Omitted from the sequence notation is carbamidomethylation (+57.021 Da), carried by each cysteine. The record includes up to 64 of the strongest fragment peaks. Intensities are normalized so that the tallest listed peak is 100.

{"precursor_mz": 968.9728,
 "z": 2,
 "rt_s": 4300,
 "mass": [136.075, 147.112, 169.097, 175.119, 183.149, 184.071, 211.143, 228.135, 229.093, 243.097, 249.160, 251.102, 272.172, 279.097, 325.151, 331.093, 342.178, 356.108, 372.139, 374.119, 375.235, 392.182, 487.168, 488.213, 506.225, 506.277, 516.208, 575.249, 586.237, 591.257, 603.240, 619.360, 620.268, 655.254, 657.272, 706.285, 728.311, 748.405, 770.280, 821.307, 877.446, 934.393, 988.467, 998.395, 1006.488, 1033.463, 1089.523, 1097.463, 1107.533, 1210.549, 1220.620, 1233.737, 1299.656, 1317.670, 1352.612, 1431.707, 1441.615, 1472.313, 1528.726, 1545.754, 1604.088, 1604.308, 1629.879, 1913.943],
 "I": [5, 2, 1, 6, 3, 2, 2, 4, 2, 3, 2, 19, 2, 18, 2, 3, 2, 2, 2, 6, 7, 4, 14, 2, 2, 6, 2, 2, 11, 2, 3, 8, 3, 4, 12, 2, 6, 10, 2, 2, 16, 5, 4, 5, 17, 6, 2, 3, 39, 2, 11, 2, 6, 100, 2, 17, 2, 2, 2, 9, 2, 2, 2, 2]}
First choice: DYLNNPLTEEELMSLR (confident, 99%)
Mods: none; Precursor error: +3.2 ppm; Residues whose order the peaks leave open: D1-Y2, S14-L15
Labelled peaks:
- 1317.67: y11
- 1107.53: y9
- 251.10: a2
- 279.10: b2
- 1006.49: y8
- 1431.71: y12
- 877.45: y7
- 1220.62: y10
- 748.41: y6
- 1545.75: y13
- 619.36: y5
- 375.24: y3
- 506.28: y4
- 1299.66: y11-H2O
- 175.12: y1
- 136.08: imm. Y
- 228.14: int. LN
- 392.18: b3
- 603.24: b5-NH3
- 620.27: b5
- 183.15: int. PL-CO
- 1089.52: y9-H2O
- 1528.73: y13-NH3
- 211.14: int. PL
- 506.23: b4
- 488.21: b4-H2O
- 229.09: int. NN
- 342.18: int. LNN

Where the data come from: The material is from Schistosoma mansoni. Peptides were generated by digestion with trypsin.